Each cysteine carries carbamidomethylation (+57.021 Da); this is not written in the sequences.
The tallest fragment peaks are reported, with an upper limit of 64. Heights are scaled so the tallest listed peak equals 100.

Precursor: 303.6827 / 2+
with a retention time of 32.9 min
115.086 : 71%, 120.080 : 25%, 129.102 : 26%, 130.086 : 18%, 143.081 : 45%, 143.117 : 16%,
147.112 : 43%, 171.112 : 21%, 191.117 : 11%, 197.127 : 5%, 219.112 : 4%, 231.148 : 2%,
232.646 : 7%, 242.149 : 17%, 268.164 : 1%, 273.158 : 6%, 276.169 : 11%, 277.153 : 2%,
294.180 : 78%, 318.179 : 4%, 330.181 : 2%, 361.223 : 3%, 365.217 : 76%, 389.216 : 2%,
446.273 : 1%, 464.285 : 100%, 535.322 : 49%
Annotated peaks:
y1 +K: 147.112
y2 +F: 294.180
y3 +A: 365.217
y4 +V: 464.285
y4 2+: 232.646
y5 +A: 535.322
y5 2+: 268.164
b2 +AA: 143.081
b3 +V: 242.149
y1-H2O: 129.102
y1-NH3: 130.086
y2-H2O: 276.169
y2-NH3: 277.153
y4-H2O: 446.273
a2: 115.086
int. AV-CO: 143.117
int. AV: 171.112
int. AF-CO: 191.117
int. AF: 219.112
int. VAF: 318.179
int. AVAF: 389.216
F immonium: 120.080
Rank 1: AAVAFK, probability 99%
Molecular formula: C29H47N7O7
Intensity explained: 97%
Bond coverage: 5 of 5
Observed mass: 605.351 Da
Stretches of unproven order: none

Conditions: Taxon: Homo sapiens. The peptides result from digestion with trypsin. Frag. method: HCD.